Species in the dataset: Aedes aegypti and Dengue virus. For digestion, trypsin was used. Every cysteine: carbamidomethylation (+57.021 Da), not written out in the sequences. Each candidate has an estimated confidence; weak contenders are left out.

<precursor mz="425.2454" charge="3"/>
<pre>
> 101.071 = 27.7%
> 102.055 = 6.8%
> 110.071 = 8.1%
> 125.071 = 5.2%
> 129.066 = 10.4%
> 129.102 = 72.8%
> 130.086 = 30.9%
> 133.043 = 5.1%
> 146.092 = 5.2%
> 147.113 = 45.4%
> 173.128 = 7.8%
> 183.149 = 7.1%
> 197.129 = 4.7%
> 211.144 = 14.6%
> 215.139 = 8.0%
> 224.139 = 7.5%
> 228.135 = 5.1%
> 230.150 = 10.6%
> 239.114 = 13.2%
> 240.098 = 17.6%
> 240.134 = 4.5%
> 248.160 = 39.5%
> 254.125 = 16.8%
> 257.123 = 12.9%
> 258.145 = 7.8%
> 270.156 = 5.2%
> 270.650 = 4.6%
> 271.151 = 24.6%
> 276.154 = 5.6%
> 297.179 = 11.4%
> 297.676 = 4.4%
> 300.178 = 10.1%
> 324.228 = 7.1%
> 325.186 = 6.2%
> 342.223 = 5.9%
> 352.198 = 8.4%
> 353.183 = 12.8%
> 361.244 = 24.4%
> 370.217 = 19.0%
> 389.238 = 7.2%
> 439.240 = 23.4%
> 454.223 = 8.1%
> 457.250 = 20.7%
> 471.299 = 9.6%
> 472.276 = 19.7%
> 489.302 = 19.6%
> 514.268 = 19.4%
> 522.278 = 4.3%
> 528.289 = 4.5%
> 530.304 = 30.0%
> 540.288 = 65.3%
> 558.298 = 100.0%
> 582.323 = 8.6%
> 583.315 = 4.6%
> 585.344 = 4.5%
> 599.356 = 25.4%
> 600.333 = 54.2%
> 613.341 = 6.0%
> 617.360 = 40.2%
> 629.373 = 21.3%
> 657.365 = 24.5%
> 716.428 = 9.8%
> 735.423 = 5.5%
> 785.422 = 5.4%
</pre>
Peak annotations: 147.113 (y1), 248.160 (y2), 361.244 (y3), 489.302 (y4), 617.360 (y5), 716.428 (y6), 271.151 (b2), 370.217 (b3), 457.250 (b4), 558.298 (b5), 657.365 (b6), 785.422 (b7), 129.102 (y1-18), 130.086 (y1-17), 230.150 (y2-18), 472.276 (y4-17), 600.333 (y5-17), 300.178 (y5-18^2), 254.125 (b2-17), 439.240 (b4-18), 540.288 (b5-18), 270.650 (b5-18^2), 342.223 (a3), 530.304 (a5), 629.373 (a6), 197.129 (internal-LT-18), 215.139 (internal-LT), 228.135 (internal-VQ), 257.123 (internal-QQ), 101.071 (Imm-Q)
Rank 1: NRVSTVQQLTK 0.99
PTMs: none
Formula: C53H96N18O18
Error: -0.5 ppm
Bonds covered: 9 of 10
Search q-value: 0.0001
Neutral mass: 1272.714 Da
Order taken from the database: N1-R2